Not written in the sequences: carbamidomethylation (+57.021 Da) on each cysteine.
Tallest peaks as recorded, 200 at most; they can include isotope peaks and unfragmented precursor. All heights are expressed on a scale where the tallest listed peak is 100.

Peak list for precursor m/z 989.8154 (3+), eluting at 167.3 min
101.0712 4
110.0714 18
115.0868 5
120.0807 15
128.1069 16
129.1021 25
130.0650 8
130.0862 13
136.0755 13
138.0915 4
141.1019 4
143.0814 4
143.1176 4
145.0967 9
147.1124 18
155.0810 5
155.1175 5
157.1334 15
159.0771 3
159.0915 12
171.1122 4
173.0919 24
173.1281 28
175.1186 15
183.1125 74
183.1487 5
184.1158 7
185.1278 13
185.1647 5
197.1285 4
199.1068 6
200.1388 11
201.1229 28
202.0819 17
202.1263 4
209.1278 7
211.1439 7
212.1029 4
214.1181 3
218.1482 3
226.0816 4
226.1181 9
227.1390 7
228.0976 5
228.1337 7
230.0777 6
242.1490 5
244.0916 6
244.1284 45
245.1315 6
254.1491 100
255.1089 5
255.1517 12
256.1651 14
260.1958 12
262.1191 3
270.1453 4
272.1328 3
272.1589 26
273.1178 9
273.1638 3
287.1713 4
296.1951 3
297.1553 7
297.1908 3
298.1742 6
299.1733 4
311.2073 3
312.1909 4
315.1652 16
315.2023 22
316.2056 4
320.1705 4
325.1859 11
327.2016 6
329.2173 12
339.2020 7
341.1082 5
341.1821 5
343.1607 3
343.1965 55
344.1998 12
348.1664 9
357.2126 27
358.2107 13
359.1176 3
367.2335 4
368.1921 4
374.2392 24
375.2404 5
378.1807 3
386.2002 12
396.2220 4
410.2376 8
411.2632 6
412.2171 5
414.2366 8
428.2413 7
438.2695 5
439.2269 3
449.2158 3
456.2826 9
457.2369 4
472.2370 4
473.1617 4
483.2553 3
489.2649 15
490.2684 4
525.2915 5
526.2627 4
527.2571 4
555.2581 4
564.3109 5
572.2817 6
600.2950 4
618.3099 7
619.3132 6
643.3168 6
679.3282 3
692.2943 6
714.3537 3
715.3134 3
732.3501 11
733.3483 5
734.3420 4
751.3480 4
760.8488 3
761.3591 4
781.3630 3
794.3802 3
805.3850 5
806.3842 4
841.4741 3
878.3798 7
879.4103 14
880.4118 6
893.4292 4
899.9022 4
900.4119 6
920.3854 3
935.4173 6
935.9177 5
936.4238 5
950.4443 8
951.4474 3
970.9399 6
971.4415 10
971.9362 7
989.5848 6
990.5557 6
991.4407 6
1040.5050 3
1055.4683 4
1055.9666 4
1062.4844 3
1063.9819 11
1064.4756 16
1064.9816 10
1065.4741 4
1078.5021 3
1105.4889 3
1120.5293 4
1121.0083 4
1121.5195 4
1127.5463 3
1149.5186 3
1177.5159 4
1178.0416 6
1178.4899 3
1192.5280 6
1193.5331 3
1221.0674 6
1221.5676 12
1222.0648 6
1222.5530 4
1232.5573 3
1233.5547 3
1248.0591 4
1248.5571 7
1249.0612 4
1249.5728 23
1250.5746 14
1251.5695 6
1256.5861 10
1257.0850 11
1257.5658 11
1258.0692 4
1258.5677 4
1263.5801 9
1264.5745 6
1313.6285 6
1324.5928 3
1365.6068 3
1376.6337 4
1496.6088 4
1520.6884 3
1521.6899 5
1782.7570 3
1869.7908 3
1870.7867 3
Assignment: VTAAIASNIWAAYDRN(deam)GNQAFNEDNLK
Chance of being right: 95%
Other candidates: n/a
Modifications: deamidation on N16 | Calculated mass: 2966.4159 Da | Intensity explained: 70% | Cleavages seen: 21 of 26 | Neutral mass: 2966.424 Da
Marked peaks: 254.15 (b3-18); 183.11 (b2-18); 343.20 (b4); 244.13 (internal TAA); 173.13 (a2); 201.12 (b2); 357.21 (y3-17); 272.16 (b3); 129.10 (y1-18); 173.09 (internal TA); 374.24 (y3); 1249.57 (y11); 315.20 (a4); 147.11 (y1); 202.08 (internal SN); 1064.48 (y18(2+) M+1); 315.17 (internal SNI); 120.08 (imm(F)); 489.26 (y4); 157.13 (internal AI-28); 256.17 (internal AAI); 879.41 (y7); 1250.57 (y11 M+1); 185.13 (internal AI); 130.09 (y1-17); 136.08 (imm(Y)); 260.20 (y2); 1221.57 (y21(2+) M+1); 255.15 (b3-18 M+1); 344.20 (b4 M+1); 386.20 (internal IASN); 159.09 (imm(W)); 200.14 (internal NI-28); 732.35 (y6); 1257.09 (y22(2+) M+1); 325.19 (b4-18); 1063.98 (y18(2+)); 1064.98 (y18(2+) M+2); 971.44 (y17(2+) M+1); 1256.59 (y22(2+)); 456.28 (b5); 273.12 (internal ASN); 226.12 (internal TAA-18); 145.10 (internal TA-28); 950.44 (y8); 1248.56 (y22-17(2+) M+1); 618.31 (y5); 228.13 (internal NI); 971.94 (y17(2+) M+2); 184.12 (b2-18 M+1); 297.16 (internal SNI-18); 970.94 (y17(2+)); 245.13 (internal TAA M+1); 880.41 (y7 M+1); 935.42 (y16(2+)); 244.09 (internal NE); 230.08 (internal DN); 327.20 (internal AAIA); 1222.06 (y21(2+) M+2); 1251.57 (y11 M+2); 619.31 (y5 M+1); 1221.07 (y21(2+)); 900.41 (y15(2+) M+1); 375.24 (y3 M+1); 733.35 (y6 M+1); 438.27 (b5-18); 155.08 (internal TA-18); 936.42 (y16(2+) M+2); 935.92 (y16(2+) M+1); 255.11 (internal ASN-18); 115.09 (internal AA-28); 1521.69 (y13 M+1); 341.11 (internal NED-18); 1120.53 (y19(2+)); 490.27 (y4 M+1); 101.07 (imm(Q)); 600.30 (y5-18); 1248.06 (y22-17(2+)); 1055.47 (y18-17(2+)); 1065.47 (y18(2+) M+3); 1249.06 (y22-17(2+) M+2); 316.21 (a4 M+1); 226.08 (internal NE-18); 202.13 (b2 M+1); 143.08 (internal AA); 1055.97 (y18-17(2+) M+1); 472.24 (y4-17); 473.16 (internal NEDN); 899.90 (y15(2+)); 715.31 (y6-17); 1232.56 (y11-17); 1078.50 (y9); 760.85 (y13(2+)); 951.45 (y8 M+1); 1233.55 (y11-17 M+1); 359.12 (internal NED); 159.08 (internal AS); 841.47 (b9); 1520.69 (y13); 262.12 (internal FN); 273.16 (b3 M+1); 272.13 (internal DR); 343.16 (internal DNL)

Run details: The sample analysed here came from Homo sapiens. Protein digestion was performed with trypsin. Method used for fragmentation: HCD.